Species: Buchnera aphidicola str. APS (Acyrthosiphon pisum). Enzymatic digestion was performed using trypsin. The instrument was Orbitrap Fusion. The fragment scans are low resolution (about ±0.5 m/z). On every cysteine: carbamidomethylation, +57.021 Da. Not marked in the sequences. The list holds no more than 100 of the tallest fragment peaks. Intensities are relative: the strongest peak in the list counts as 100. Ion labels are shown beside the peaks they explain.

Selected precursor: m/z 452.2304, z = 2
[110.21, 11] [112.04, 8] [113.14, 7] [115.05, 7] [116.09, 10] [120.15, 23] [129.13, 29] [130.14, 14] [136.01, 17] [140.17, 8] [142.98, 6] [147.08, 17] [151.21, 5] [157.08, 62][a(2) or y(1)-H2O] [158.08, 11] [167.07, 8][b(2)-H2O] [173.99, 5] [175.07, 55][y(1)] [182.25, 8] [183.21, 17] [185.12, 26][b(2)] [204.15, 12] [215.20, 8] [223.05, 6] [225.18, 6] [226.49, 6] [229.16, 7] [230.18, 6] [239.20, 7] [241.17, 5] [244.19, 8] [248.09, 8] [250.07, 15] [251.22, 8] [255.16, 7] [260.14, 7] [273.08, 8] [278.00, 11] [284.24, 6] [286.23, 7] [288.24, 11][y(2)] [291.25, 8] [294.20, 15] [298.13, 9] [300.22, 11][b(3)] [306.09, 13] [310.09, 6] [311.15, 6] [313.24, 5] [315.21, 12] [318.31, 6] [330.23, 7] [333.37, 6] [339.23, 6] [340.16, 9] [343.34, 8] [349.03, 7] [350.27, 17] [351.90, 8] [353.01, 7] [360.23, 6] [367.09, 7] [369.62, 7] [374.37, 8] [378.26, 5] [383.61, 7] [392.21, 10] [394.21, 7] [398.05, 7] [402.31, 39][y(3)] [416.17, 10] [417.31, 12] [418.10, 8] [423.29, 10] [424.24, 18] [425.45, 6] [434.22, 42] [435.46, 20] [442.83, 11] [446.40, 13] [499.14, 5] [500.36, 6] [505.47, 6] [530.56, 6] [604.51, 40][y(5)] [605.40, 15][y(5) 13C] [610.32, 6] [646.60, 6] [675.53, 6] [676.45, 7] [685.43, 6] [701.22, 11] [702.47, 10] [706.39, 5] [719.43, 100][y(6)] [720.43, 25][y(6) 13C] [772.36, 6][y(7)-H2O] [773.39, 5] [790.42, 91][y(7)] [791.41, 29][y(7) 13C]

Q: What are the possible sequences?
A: IADSDNLR (99%)